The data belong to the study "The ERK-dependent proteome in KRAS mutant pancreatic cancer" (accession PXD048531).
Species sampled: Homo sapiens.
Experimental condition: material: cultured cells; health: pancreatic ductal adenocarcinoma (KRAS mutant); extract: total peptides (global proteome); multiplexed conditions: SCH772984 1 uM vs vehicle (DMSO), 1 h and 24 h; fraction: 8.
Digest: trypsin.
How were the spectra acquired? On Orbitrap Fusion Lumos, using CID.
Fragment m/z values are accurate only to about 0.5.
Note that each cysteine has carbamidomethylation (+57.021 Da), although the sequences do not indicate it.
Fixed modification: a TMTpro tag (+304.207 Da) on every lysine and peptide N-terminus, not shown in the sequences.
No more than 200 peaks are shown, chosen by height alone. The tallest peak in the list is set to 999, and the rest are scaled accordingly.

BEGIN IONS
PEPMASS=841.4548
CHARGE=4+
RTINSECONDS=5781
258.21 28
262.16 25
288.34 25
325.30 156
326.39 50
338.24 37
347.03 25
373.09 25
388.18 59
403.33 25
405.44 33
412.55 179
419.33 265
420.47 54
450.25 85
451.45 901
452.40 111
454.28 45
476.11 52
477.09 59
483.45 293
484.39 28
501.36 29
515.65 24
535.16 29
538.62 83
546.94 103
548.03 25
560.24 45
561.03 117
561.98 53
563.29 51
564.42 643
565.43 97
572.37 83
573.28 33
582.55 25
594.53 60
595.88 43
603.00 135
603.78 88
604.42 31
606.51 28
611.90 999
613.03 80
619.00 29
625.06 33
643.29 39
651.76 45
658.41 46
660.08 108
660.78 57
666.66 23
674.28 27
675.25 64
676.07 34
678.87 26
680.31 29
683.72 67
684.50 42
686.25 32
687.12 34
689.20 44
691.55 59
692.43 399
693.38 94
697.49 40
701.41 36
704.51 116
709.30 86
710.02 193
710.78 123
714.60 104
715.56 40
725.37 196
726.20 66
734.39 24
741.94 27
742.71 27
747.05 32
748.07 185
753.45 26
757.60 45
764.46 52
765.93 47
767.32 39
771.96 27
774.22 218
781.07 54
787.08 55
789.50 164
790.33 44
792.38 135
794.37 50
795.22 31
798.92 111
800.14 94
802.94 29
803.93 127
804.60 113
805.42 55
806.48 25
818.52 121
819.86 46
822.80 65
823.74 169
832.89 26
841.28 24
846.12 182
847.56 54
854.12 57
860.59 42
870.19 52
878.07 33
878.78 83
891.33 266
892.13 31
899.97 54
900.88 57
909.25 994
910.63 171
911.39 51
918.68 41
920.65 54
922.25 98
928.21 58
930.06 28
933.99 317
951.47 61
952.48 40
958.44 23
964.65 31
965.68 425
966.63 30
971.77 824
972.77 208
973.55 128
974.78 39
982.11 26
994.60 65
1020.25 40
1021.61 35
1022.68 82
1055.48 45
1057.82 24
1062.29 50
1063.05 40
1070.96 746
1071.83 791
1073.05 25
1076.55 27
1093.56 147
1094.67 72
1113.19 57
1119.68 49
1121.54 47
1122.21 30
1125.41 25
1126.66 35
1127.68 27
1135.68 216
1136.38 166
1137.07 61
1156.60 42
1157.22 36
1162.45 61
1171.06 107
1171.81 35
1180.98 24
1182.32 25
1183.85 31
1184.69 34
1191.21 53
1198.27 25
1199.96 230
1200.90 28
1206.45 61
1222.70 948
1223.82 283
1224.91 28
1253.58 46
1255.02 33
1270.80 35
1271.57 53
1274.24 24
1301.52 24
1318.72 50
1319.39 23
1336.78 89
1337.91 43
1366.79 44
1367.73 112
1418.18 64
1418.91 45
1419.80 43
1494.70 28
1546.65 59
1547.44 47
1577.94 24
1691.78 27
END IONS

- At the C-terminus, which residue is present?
  K (lysine).

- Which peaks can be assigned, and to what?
  y1 +K	451.45
y2 +L	564.42
y3 +Q	692.43
y4 +M	823.74
y4++	412.55
y6 +AQ	1022.68
y11++	803.93
y13++ +PL	909.25
y16++ +PVQ	1070.96
y17++ +E	1135.68
y18++ +Q	1199.96
b1 +N	419.33
b4 +PST	704.51
b5 +N	818.52
b6 +F	965.68
b6++	483.45
b7 +Q	1093.56
b8 +E	1222.70
b8++	611.90
b10 +PV	1418.91
b18++	1171.06
b1 isotope	420.47
y1 isotope	452.40
y2 isotope	565.43
y3 isotope	693.38
b6 isotope	966.63
b7 isotope	1094.67
b8 isotope	1223.82
b10 isotope	1419.80

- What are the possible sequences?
  NPSTNFQEPVQPLTQQQVAQMQLK (99%)

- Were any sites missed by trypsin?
  It has none.